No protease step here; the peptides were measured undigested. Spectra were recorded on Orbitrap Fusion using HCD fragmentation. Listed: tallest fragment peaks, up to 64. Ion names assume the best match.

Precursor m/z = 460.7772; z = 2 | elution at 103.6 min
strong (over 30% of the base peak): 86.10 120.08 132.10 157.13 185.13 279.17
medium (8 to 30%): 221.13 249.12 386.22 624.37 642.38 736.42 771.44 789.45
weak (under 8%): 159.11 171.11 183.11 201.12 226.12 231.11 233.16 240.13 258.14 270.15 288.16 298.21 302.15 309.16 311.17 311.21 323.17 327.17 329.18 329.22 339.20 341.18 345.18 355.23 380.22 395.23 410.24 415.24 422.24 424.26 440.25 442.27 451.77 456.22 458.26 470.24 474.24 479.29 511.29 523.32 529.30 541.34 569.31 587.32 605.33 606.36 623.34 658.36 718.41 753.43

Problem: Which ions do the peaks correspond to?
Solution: 132.10 = y1 | 279.17 = y2 | 380.22 = y3 | 479.29 = y4 | 623.34 = y6 | 736.42 = y7 | 185.13 = b2 | 298.21 = b3 | 355.23 = b4 | 442.27 = b5 | 541.34 = b6 | 642.38 = b7 | 789.45 = b8 | 605.33 = y6-H2O | 718.41 = y7-H2O | 424.26 = b5-H2O | 523.32 = b6-H2O | 624.37 = b7-H2O | 771.44 = b8-H2O | 157.13 = a2 | 451.77 = precursor-H2O^2 | 171.11 = LG internal | 183.11 = VT-H2O internal | 201.12 = VT internal | 221.13 = TF-CO internal | 231.11 = TF-H2O internal | 240.13 = LGS-H2O internal | 249.12 = TF internal | 258.14 = LGS internal | 270.15 = SVT-H2O internal | 288.16 = SVT internal | 345.18 = GSVT internal | 86.10 = imm L/I | 120.08 = imm F

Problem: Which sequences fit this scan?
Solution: AILGSVTFL
How sure: 99%